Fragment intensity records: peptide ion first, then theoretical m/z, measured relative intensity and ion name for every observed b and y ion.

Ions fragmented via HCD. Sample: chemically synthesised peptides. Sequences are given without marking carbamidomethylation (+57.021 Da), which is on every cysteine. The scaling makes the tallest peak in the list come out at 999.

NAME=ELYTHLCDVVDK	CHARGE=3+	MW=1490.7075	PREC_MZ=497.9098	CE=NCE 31
Ion m/z | RA | annotation
147.113 | 777 | y1
230.642 | 33 | y4^2
243.134 | 201 | b2
262.140 | 470 | y2
288.155 | 75 | y5^2
361.208 | 999 | y3
424.713 | 37 | y7^2
459.213 | 137 | b7^2
460.277 | 253 | y4
493.242 | 663 | y8^2
507.245 | 41 | b4
543.766 | 688 | y9^2
575.304 | 149 | y5
625.298 | 444 | y10^2
735.334 | 320 | y6
848.418 | 600 | y7
985.477 | 64 | y8
1032.446 | 25 | b8
1086.525 | 14 | y9

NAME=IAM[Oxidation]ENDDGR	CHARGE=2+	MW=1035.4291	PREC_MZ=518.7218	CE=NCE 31
Ion m/z | RA | annotation
175.119 | 770 | y1
185.128 | 533 | b2
232.140 | 576 | y2
288.622 | 15 | y5^2
332.164 | 178 | b3
347.167 | 295 | y3
426.661 | 567 | y7^2
461.206 | 85 | b4
462.180 | 565 | y8^2
576.237 | 526 | y5
705.280 | 999 | y6
852.315 | 594 | y7
923.352 | 645 | y8

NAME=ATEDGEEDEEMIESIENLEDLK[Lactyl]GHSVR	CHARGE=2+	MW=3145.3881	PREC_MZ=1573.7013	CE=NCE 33
Ion m/z | RA | annotation
173.092 | 101 | b2
175.119 | 351 | y1
274.187 | 91 | y2
361.219 | 408 | y3
417.162 | 98 | b4
474.183 | 71 | b5
498.278 | 354 | y4
555.300 | 859 | y5
603.226 | 137 | b6
732.268 | 78 | b7
755.416 | 485 | y6
847.295 | 146 | b8
868.500 | 999 | y7
976.338 | 71 | b9
983.527 | 547 | y8
1105.380 | 242 | b10
1112.569 | 442 | y9
1225.654 | 295 | y10
1236.421 | 84 | b11
1339.696 | 372 | y11
1349.505 | 61 | b12
1468.739 | 506 | y12
1581.823 | 209 | y13
1668.855 | 259 | y14
1797.898 | 361 | y15
1910.982 | 138 | y16

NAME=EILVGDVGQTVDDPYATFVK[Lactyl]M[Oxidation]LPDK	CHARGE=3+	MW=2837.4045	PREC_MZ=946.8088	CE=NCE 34
Ion m/z | RA | annotation
147.113 | 110 | y1
243.134 | 792 | b2
262.140 | 168 | y2
356.218 | 586 | b3
359.193 | 999 | y3
410.218 | 22 | y6^2
455.286 | 144 | b4
459.752 | 79 | y7^2
472.277 | 367 | y4
512.308 | 23 | b5
533.286 | 38 | y8^2
619.312 | 328 | y5
627.335 | 178 | b6
726.403 | 170 | b7
749.387 | 54 | y12^2
783.425 | 39 | b8
819.428 | 586 | y6
911.483 | 64 | b9
918.496 | 403 | y7
1012.531 | 46 | b10
1065.565 | 339 | y8
1166.613 | 425 | y9
1237.650 | 217 | y10
1341.653 | 135 | b13
1400.713 | 69 | y11
1497.766 | 152 | y12
1612.793 | 32 | y13
1727.820 | 55 | y14

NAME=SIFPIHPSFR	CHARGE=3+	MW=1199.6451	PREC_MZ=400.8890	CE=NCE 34
Ion m/z | RA | annotation
175.119 | 262 | y1
201.123 | 100 | b2
253.640 | 39 | y4^2
322.169 | 281 | y5^2
322.187 | 20 | y2
348.197 | 90 | b6^2
378.711 | 14 | y6^2
409.219 | 71 | y3
427.238 | 93 | y7^2
500.772 | 22 | y8^2
506.272 | 999 | y4
643.331 | 400 | y5
756.415 | 220 | y6
853.468 | 94 | y7

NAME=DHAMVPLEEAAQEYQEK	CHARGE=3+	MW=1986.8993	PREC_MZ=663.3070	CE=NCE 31
Ion m/z | RA | annotation
127.050 | 15 | b2^2
147.113 | 490 | y1
253.093 | 416 | b2
276.155 | 146 | y2
324.130 | 182 | b3
326.150 | 370 | b6^2
382.692 | 48 | b7^2
412.693 | 12 | y6^2
447.213 | 385 | b8^2
448.211 | 128 | y7^2
455.171 | 284 | b4
483.730 | 6 | y8^2
511.734 | 81 | b9^2
547.253 | 102 | b10^2
554.239 | 999 | b5
567.277 | 273 | y4
651.292 | 95 | b6
669.315 | 63 | y11^2
696.320 | 285 | y5
764.376 | 190 | b7
824.378 | 280 | y6
868.414 | 26 | y15^2
893.419 | 138 | b8
895.416 | 204 | y7
966.453 | 137 | y8
1022.461 | 103 | b9
1093.498 | 46 | b10
1095.495 | 92 | y9
1164.535 | 16 | b11
1224.538 | 76 | y10
1292.594 | 10 | b12

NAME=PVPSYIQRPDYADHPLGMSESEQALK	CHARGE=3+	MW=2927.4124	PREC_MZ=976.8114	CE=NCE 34
Ion m/z | RA | annotation
147.113 | 840 | y1
197.128 | 988 | b2
260.197 | 308 | y2
331.234 | 272 | y3
459.293 | 219 | y4
645.324 | 294 | y12^2
891.442 | 431 | y8
1079.504 | 681 | y10
1192.588 | 246 | y11
1289.641 | 999 | y12
1366.653 | 621 | y24^2
1426.699 | 337 | y13
1502.727 | 562 | b13